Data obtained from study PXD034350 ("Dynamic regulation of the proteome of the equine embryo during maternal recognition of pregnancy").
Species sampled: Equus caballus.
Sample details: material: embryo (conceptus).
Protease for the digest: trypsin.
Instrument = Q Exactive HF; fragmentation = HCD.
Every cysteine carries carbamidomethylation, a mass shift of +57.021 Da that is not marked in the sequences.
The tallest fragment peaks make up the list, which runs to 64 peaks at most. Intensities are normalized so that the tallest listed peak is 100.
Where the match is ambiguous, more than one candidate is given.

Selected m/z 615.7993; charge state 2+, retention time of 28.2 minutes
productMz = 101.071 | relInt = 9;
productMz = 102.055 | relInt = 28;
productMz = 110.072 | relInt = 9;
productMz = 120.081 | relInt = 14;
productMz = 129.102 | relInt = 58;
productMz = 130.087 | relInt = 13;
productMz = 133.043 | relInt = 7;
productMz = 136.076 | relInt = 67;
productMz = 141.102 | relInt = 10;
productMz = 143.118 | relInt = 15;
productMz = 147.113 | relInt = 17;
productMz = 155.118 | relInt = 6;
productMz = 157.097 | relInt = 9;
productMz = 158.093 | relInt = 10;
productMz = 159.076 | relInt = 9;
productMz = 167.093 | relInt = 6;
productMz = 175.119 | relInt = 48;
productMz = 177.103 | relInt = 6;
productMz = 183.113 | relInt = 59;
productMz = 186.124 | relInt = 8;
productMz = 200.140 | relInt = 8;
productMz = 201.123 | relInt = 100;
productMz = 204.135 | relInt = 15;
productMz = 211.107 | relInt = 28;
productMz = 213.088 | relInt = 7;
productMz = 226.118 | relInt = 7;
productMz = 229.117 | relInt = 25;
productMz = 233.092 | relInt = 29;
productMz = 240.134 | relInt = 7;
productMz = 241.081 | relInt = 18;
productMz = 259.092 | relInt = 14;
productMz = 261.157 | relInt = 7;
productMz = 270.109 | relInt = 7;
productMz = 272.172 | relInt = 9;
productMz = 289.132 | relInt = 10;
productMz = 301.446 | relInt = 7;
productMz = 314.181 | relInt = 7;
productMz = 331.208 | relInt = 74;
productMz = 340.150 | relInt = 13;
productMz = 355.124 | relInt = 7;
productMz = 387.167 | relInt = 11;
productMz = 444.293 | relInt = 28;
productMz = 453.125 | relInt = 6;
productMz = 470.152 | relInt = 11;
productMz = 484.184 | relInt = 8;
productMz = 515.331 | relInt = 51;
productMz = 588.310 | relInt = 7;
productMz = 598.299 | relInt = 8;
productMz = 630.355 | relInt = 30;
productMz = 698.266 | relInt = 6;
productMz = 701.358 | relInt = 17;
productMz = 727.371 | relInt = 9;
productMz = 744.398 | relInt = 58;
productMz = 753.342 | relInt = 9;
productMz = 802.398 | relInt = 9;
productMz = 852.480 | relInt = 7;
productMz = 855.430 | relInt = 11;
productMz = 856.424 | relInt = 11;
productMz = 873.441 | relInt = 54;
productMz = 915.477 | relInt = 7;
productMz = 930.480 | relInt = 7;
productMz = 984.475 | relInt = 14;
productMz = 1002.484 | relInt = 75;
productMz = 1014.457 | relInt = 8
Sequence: EVEENDAIGVR, probability 0.99
Formula: C50H83N15O21
Precursor error: -3.9 ppm
Backbone bonds with an ion: 8 of 10
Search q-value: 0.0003
Labelled peaks:
| m/z | ion |
|---|---|
| 175.119 | y1 |
| 331.208 | y3 |
| 444.293 | y4 |
| 515.331 | y5 |
| 630.355 | y6 |
| 744.398 | y7 |
| 873.441 | y8 |
| 1002.484 | y9 |
| 229.117 | b2 |
| 158.093 | y1-NH3 |
| 314.181 | y3-NH3 |
| 727.371 | y7-NH3 |
| 855.430 | y8-H2O |
| 984.475 | y9-H2O |
| 211.107 | b2-H2O |
| 340.150 | b3-H2O |
| 698.266 | b6-H2O |
| 102.055 | a1 |
| 201.123 | a2 |
| 129.102 | int. GV-CO |
| 157.097 | int. GV |
| 241.081 | int. EE-H2O |
| 259.092 | int. EE |